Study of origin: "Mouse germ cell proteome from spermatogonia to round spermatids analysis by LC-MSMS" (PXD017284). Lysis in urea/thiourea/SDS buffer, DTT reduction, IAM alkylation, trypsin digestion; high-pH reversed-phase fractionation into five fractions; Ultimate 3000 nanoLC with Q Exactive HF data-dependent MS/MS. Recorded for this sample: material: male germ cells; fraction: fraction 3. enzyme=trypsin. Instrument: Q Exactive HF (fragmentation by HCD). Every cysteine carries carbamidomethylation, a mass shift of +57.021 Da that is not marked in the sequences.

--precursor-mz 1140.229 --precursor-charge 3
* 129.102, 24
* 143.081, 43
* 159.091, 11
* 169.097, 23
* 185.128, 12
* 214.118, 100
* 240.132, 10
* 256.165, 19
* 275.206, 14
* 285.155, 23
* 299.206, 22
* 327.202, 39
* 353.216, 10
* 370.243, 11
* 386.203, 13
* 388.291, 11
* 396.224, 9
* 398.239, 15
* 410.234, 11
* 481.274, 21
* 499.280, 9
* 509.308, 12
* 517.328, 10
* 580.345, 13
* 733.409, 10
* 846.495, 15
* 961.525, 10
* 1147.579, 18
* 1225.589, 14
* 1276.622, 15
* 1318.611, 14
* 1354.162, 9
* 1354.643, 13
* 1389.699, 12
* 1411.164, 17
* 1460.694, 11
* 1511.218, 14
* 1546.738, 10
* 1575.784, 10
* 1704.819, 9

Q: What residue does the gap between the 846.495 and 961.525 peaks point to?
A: A difference of 115.030 is observed; it matches aspartate (D), residue mass 115.027.

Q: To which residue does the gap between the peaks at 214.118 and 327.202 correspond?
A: Between the peaks lies a gap of 113.084, matching leucine or isoleucine (L/I), for which the residue mass is 113.084.

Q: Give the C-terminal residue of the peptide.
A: Lysine, symbol K.

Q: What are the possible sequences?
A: AAALATVNAWAEQTGMKEWLEGEDLSEELKK (prob. 99%)

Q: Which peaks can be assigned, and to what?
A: 129.10 = y(1)-H2O | 143.08 = b(2) | 159.09 = imm(W) | 185.13 = int. AL | 214.12 = b(3) | 256.17 = int. AAL | 275.21 = y(2) | 285.16 = int. VNA | 299.21 = a(4) | 327.20 = b(4) | 370.24 = a(5) | 386.20 = int. ATVN | 388.29 = y(3) | 398.24 = b(5) | 481.27 = b(6)-H2O | 499.28 = b(6) | 517.33 = y(4) | 580.35 = b(7)-H2O | 733.41 = y(6) | 846.50 = y(7) | 961.53 = y(8) | 1147.58 = y(10) | 1225.59 = y(21)(2+) | 1276.62 = y(11) | 1318.61 = y(22)(2+) | 1354.16 = y(23)(2+) | 1389.70 = y(12) | 1411.16 = y(24)(2+) | 1460.69 = y(25)(2+) | 1511.22 = y(26)(2+) | 1546.74 = y(27)(2+) | 1575.78 = y(13) | 1704.82 = y(14)